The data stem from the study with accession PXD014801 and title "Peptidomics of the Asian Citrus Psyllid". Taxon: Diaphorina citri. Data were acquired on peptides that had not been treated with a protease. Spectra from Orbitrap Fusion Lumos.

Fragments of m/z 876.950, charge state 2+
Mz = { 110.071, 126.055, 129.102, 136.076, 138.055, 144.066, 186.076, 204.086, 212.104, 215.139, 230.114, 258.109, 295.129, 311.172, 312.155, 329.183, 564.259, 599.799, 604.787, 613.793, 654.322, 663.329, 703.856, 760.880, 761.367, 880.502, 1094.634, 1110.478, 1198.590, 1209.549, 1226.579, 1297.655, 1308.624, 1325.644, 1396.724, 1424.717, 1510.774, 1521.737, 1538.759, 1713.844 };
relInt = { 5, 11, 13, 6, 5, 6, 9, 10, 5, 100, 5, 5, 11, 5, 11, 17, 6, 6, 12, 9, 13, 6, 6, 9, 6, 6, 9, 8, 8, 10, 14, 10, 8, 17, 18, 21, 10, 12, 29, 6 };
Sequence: QENESAPRSAGVVVNPV - very likely, 90%
Mods: none | Formula: C73H121N23O27 | Explained intensity: 81% | Backbone bonds with an ion: 7 of 16 | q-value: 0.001 | Source protein: Prefoldin subunit 2 (LOC103506804, A0A1S3CWV2) | Location: 128-144 | Taxon: Diaphorina citri | Residues whose order the peaks leave open: Q1-E2, N3-A6, P7-G11, P16-V17
What each peak is:
ion	m/z
int(NP)	212.104
y2	215.139
a2	230.114
b2	258.109
y3-H2O	311.172
y3-NH3	312.155
y3	329.183
b11++	564.259
b12-H2O++	604.787
b12++	613.793
b13-H2O++	654.322
b13++	663.329
b14-H2O++	703.856
b15-H2O++	760.880
b15-NH3++	761.367
y11	1094.634
b11-NH3	1110.478
a12	1198.590
b12-NH3	1209.549
b12	1226.579
a13	1297.655
b13-NH3	1308.624
b13	1325.644
a14	1396.724
b14	1424.717
a15	1510.774
b15-NH3	1521.737
b15	1538.759